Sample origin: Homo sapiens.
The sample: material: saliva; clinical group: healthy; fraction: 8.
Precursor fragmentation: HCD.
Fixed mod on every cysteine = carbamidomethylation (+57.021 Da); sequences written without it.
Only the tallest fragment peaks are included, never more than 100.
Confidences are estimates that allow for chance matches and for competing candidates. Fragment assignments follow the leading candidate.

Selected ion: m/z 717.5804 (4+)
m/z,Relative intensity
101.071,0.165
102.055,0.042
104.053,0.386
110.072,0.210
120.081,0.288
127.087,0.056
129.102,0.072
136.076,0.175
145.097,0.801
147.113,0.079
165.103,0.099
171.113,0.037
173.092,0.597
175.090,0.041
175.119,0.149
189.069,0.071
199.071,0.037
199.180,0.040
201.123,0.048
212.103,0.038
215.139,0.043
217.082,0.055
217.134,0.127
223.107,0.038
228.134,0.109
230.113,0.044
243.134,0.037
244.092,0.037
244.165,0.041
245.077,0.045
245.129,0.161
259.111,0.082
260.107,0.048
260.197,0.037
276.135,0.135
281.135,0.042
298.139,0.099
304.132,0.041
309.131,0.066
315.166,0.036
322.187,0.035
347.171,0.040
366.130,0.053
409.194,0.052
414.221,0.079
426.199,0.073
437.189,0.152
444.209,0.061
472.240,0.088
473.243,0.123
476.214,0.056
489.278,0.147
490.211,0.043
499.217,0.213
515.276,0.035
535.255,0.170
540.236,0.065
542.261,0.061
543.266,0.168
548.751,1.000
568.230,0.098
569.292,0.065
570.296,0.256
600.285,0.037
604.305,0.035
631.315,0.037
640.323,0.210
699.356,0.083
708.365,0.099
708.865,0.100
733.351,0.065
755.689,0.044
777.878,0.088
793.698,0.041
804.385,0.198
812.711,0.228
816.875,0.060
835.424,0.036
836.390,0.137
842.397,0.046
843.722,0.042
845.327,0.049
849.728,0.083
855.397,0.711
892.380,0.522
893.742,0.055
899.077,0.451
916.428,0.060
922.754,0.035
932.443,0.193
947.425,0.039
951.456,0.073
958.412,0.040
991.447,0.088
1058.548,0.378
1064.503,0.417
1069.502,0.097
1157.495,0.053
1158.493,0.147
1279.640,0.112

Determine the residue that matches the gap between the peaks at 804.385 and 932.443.
The match is glutamine (Q): gap 128.058, residue mass 128.059.

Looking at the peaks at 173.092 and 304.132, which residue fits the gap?
The spacing of 131.040 matches methionine (M), whose residue mass is 131.040.

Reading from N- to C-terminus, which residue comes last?
R = arginine.

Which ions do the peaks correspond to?
175.119: y1 +R
489.278: y4 +SQV
604.305: y5 +D
733.351: y6 +E
804.385: y7 +A
932.443: y8 +Q
1069.502: y9 +H
535.255: y9^2
1279.640: y11 +PL
640.323: y11^2
777.878: y14^2 +SST
842.397: y15^2 +E
951.456: y17^2 +AF
1064.503: y19^2 +PE
755.689: y20^3 +H
793.698: y22^3 +GG
812.711: y23^3 +G
836.390: y24^3 +A
855.397: y25^3 +G
899.077: y26^3 +M
922.754: y27^3 +A
173.092: b2 +TA
304.132: b3 +M
631.315: y11-H2O^2
145.097: a2
276.135: a3
189.069: int. MG
199.071: int. ES-H2O
217.082: int. ES
228.134: int. QV
245.077: int. ED
260.107: int. AMG
298.139: int. PEA
309.131: int. GGGH
315.166: int. SQV
101.071: Imm-Q
102.055: Imm-E
104.053: Imm-M
110.072: Imm-H
120.081: Imm-F

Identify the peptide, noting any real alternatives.
TAMGAGGGHPEAFESSTPLHQAEDSQVR
P(correct): 0.99

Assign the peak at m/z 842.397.
mz=842.397; ion=y15^2; description=the last 15 residues (ESSTPLHQAEDSQVR), charge 2+

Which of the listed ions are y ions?
y1, y4, y5, y6, y7, y8, y9, y11, y14, y15, y17, y19, y20, y22, y23, y24, y25, y26 and y27.